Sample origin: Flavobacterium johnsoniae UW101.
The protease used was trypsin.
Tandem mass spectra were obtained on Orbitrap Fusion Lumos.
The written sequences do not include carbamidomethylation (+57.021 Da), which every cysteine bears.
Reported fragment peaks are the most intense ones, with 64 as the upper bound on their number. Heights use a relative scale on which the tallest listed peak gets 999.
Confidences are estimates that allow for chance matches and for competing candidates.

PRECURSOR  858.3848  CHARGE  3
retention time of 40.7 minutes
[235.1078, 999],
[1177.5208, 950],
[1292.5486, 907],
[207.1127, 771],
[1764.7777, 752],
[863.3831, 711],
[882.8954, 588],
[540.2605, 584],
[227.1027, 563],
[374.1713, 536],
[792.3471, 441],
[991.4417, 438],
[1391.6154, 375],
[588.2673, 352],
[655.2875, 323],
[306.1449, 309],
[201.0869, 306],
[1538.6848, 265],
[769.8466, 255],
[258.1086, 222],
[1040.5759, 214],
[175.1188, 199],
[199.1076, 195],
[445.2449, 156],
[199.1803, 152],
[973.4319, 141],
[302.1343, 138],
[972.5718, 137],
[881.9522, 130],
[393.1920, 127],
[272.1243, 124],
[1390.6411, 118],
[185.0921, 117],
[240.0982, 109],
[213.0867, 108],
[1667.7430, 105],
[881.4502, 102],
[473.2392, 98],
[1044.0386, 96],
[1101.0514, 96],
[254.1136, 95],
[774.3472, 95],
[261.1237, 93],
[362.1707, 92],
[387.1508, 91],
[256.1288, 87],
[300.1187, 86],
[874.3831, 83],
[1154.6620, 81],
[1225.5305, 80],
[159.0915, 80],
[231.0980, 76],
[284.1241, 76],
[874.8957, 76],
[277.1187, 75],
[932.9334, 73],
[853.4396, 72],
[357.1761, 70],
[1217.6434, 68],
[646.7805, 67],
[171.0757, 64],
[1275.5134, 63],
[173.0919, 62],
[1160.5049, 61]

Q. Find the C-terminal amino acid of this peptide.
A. R = arginine.

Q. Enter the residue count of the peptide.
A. It has 22 residues.

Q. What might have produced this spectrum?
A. YAAETSSVPEFVDWQAHDFSMR
Estimated probability: 0.99

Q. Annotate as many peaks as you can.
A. 235.1078 -> b2; 1177.5208 -> y9; 1292.5486 -> y10; 207.1127 -> a2; 1764.7777 -> y14; 863.3831 -> y7; 882.8954 -> y14^2; 540.2605 -> y4; 227.1027 -> int PE; 374.1713 -> int PEF; 792.3471 -> y6; 991.4417 -> y8; 1391.6154 -> y11; 588.2673 -> int PEFVD; 655.2875 -> y5; 306.1449 -> b3; 201.0869 -> int AE; 1538.6848 -> y12; 769.8466 -> y12^2; 175.1188 -> y1; 199.1076 -> int PE-CO; 973.4319 -> y8-H2O; 302.1343 -> int AET; 393.1920 -> y3; 272.1243 -> int AAE; 213.0867 -> int ET-H2O; 473.2392 -> int VPEF; 254.1136 -> int AAE-H2O; 774.3472 -> int PEFVDW; 362.1707 -> int FVD; 874.3831 -> y14-NH3^2; 159.0915 -> immonium W; 231.0980 -> int ET; 284.1241 -> int AET-H2O; 277.1187 -> int EF; 646.7805 -> y10^2; 1275.5134 -> y10-NH3; 173.0919 -> int AE-CO; 1160.5049 -> y9-NH3

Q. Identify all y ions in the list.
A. y1, y3, y4, y5, y6, y7, y8, y9, y10, y11, y12 and y14.

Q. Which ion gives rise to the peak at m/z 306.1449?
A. At m/z 306.1449: b3, corresponding to the first 3 residues (YAA), charge 1+.

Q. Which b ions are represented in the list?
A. b2 and b3.

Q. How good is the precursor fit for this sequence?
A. Calculation gives m/z 858.3849, hence an error of -0.1 ppm.